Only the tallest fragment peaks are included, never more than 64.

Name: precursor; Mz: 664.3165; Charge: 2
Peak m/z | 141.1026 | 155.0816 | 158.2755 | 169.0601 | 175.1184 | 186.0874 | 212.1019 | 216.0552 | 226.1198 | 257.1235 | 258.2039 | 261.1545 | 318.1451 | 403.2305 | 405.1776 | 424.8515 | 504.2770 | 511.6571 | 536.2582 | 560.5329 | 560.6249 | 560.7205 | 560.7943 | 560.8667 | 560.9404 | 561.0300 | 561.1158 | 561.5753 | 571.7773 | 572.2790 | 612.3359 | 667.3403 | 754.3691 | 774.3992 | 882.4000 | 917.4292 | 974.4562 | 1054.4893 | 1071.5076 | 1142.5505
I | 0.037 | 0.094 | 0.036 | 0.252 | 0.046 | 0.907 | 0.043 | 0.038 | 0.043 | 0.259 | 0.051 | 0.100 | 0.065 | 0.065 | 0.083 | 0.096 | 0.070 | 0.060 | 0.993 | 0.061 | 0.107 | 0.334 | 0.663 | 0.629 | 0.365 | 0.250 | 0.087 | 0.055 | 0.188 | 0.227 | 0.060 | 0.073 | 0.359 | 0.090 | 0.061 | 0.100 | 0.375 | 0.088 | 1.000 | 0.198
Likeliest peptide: GQAPGYSYTAANK
Posterior probability: 0.99
Modified residues: none | Molecular formula: C58H86N16O20 | Calculated monoisotopic mass: 1326.6204 Da | Precursor mass error: -1.5 ppm | Share of listed intensity explained: 64% | Cleavages seen: 9 of 12 | Protein match: Cytochrome c (CYCS, P99999) | Taxon: Homo sapiens | Residues whose order the peaks leave open: G1-Q2, N12-K13
Peak assignments:
261.1545 y(2)
403.2305 y(4)
504.2770 y(5)
667.3403 y(6)
754.3691 y(7)
917.4292 y(8)
974.4562 y(9)
1071.5076 y(10)
536.2582 y(10)++
1142.5505 y(11)
571.7773 y(11)++
186.0874 b(2)
257.1235 b(3)
1054.4893 y(10)-NH3
169.0601 b(2)-NH3
155.0816 int(PG)
226.1198 int(APG)
318.1451 int(PGY)
405.1776 int(PGYS)
572.2790 y(11)++ iso1

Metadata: The sample was sourced from Homo sapiens. Sample conditions: strain: NB4; material: cells; medium: RPMI-1640; method: label-free nanoLC-MS/MS, Q Exactive, Top10 HCD. Tandem mass spectra were obtained by HCD.